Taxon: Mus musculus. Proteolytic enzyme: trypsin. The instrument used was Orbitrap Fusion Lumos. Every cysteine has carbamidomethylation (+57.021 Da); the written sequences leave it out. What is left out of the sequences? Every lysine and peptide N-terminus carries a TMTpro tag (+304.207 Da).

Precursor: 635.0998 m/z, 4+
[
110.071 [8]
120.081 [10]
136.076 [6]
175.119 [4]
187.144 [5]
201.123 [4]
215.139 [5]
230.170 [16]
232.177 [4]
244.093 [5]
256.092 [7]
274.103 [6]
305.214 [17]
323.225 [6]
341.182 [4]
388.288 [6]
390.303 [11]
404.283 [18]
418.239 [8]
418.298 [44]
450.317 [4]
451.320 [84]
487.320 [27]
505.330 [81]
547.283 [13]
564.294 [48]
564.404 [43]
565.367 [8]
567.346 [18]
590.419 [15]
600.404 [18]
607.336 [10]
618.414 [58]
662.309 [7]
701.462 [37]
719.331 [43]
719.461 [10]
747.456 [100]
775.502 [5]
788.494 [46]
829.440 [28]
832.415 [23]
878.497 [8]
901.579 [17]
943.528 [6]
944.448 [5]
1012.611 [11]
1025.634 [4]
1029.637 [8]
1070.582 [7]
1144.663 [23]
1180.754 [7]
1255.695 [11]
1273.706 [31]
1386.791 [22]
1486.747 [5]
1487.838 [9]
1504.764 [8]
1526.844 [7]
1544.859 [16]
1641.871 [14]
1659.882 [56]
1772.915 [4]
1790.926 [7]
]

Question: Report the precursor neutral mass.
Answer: 2536.370 Da, which is the difference m/z − 1.00728 multiplied by 4.

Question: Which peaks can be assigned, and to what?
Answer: b4 (747.456), y1 (451.320), b2 (505.330), b3 (618.414), y12 (1659.882), y4 (788.494), b1 (418.298), y2 (564.404), y3 (701.462), y8 (1273.706), b2-H2O (487.320), y7 (1144.663), y9 (1386.791), b3-H2O (600.404), y5 (901.579), cleaved tag (305.214), y11 (1544.859), a3 (590.419), y12-H2O (1641.871), a1 (390.303), y6-NH3 (1012.611), y8-H2O (1255.695), a4 (719.461), y10 (1487.838), y6 (1029.637), b5 (878.497), immonium H (110.071), int(N[Deamidated]GT-H2O) (256.092), y11-H2O (1526.844), y13 (1790.926), int(N[Deamidated]GT) (274.103), int(TL) (215.139), int(TL-CO) (187.144), int(DQ) (244.093), int(SI) (201.123), y13-H2O (1772.915)

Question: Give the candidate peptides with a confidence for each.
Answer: ISIEMN[Deamidated]GTLEDQLSHLK
Probability: 0.98

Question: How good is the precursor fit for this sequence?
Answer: -0.1 ppm, based on a calculated m/z of 635.0999.

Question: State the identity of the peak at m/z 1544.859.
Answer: m/z 1544.859 corresponds to y11, i.e. the last 11 residues (GTLEDQLSHLK), charge 1+.